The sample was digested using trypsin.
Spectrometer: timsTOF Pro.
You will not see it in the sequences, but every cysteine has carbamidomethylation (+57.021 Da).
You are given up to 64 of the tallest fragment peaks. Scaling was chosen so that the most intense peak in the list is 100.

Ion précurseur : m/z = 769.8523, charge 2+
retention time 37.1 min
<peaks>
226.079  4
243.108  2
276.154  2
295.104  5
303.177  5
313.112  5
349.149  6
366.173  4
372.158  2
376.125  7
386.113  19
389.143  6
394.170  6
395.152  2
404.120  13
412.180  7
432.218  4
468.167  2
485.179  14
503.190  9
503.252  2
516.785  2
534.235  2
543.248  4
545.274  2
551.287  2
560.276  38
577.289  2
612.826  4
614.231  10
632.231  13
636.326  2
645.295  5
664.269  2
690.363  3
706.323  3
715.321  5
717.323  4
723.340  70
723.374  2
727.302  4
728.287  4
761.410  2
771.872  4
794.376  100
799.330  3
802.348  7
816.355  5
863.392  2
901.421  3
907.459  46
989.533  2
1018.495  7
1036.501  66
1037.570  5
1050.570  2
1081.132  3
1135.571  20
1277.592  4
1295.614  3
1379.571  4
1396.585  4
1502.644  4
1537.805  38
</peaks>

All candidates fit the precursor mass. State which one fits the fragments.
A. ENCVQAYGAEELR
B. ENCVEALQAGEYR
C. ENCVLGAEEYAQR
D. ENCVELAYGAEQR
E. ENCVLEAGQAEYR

Final answer: D, ENCVELAYGAEQR. Count the b and y ions that match: 5 for A, 9 for B, 6 for C, 13 for D and 8 for E.

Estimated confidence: 99%
Ions assigned:
794.376  y7
723.340  y6
1036.501  y9
907.459  y8
560.276  y5
1135.571  y10
386.113  b3-H2O
485.179  b4-H2O
632.231  b5
404.120  b3
503.190  b4
376.125  a3
1018.495  y9-H2O
303.177  y2
816.355  b7
543.248  y5-NH3
727.302  b6-H2O
728.287  b6-NH3
432.218  y3
1277.592  y11-H2O
226.079  b2-H2O
799.330  b7-NH3
503.252  y4